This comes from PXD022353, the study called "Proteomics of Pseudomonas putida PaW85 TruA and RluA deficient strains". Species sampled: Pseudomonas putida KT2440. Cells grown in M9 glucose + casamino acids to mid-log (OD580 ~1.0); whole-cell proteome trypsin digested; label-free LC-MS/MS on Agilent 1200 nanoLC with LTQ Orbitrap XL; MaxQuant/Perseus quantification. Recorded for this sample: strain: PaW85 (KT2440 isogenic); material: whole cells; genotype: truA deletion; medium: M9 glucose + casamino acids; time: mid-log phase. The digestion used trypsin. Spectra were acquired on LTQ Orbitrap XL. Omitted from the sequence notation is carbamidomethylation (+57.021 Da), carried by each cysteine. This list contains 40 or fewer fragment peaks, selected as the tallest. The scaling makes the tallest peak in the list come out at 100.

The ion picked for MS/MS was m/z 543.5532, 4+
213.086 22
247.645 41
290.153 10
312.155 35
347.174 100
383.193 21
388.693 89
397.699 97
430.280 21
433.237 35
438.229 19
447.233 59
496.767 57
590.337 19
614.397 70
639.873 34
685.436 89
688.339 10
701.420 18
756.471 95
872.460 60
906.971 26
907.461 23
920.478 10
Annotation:
b5^2	290.153
b6^2	347.174
b7-H2O^2	388.693
b7^2	397.699
b8-H2O^2	438.229
b8^2	447.233
b9^2	496.767
y10^2	590.337
y11^2	639.873
y6	701.420
b16^2	906.971
Top hit: LRDHGNTVVVIEHNLDVIK
How sure: 90%
Modifications: none
Elemental formula: C95H159N29O29
Explained intensity: 50%
Order not shown by the fragments: L1-G5, V10-H13, N14-D16, V17-K19